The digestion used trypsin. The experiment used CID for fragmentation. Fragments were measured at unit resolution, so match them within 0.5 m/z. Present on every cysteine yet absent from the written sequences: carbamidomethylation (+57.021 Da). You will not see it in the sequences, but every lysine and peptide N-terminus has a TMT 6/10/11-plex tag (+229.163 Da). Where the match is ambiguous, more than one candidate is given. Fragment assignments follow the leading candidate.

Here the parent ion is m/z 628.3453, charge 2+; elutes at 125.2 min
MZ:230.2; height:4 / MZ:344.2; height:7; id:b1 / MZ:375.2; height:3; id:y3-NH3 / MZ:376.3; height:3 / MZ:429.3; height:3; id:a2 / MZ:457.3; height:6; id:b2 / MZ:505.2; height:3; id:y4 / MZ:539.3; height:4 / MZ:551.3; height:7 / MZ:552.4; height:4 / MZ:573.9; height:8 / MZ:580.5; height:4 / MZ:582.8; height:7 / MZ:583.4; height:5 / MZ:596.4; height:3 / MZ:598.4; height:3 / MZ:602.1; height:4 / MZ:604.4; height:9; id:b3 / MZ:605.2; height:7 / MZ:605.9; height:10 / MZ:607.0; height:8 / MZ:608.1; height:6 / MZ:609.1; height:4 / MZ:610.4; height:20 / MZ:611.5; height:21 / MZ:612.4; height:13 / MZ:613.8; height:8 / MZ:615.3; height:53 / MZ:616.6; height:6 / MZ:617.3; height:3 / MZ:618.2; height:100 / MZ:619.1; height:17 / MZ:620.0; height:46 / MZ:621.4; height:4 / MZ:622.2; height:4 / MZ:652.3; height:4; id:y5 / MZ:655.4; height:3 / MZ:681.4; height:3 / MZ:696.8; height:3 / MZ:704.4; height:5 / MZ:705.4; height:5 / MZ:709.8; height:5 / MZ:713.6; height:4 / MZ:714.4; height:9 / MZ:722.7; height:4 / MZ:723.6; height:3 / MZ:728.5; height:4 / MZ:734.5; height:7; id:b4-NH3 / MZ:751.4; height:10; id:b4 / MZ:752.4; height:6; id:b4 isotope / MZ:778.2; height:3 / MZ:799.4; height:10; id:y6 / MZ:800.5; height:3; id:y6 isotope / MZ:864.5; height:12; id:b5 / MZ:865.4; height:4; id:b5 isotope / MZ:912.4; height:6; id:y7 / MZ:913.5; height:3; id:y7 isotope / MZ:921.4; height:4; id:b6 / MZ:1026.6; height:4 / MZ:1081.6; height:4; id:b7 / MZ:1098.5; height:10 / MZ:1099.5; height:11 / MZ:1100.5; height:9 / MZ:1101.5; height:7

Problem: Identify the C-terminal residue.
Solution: Arginine (R).

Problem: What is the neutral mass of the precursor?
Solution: Computed: 1254.676 Da. Method: (m/z − 1.00728) × 2.

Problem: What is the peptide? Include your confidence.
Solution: NLFFLGCR, firm

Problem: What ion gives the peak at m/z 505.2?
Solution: m/z 505.2 is assigned as y4, that is, the last 4 residues (LGCR), charge 1+.

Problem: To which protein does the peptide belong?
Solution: Transmembrane protein 121B (TMEM121B, Q9BXQ6), residues 503 to 510.

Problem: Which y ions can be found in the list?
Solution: y4, y5, y6 and y7.

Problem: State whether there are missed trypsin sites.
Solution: No site was missed.